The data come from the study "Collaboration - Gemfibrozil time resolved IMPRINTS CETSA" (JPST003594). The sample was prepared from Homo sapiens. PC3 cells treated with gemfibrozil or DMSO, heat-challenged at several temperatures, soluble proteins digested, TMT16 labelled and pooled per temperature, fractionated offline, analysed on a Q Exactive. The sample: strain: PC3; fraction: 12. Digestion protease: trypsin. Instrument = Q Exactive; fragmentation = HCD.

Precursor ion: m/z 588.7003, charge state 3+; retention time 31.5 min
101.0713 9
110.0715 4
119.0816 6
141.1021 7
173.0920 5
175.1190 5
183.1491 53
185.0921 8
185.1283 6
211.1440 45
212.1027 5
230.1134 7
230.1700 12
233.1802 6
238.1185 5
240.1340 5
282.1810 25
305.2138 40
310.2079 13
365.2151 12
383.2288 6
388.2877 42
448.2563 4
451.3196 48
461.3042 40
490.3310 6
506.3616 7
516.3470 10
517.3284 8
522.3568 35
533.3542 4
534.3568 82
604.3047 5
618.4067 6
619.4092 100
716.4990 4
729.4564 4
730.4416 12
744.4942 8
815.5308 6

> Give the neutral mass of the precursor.
1763.079 Da, which is the difference m/z − 1.00728 multiplied by 3.

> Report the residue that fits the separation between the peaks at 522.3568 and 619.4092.
Delta = 97.0524; match: proline (P) (residue mass 97.0528).

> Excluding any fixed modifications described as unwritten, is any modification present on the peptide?
Affirmative: a TMTpro tag on K2 and a TMTpro tag on K11.

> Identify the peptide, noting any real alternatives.
TK[+304.2071]PLATTQPAK[+304.2071], probability 0.99

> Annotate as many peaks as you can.
101.0713: immonium Q, 173.0920: int AT, 183.1491: int PL-28, 185.1283: int LA, 211.1440: int PL, 212.1027: int TQ-18, 230.1134: int TQ, 282.1810: int PLA, 305.2138: intact tag, 310.2079: y3^2, 383.2288: int PLAT, 451.3196: y1, 506.3616: a2, 516.3470: b2-18, 517.3284: b2-17, 522.3568: y2, 534.3568: b2, 619.4092: y3, 716.4990: a4, 729.4564: y4-18, 730.4416: y4-17, 744.4942: b4, 815.5308: b5

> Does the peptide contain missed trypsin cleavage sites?
No missed sites.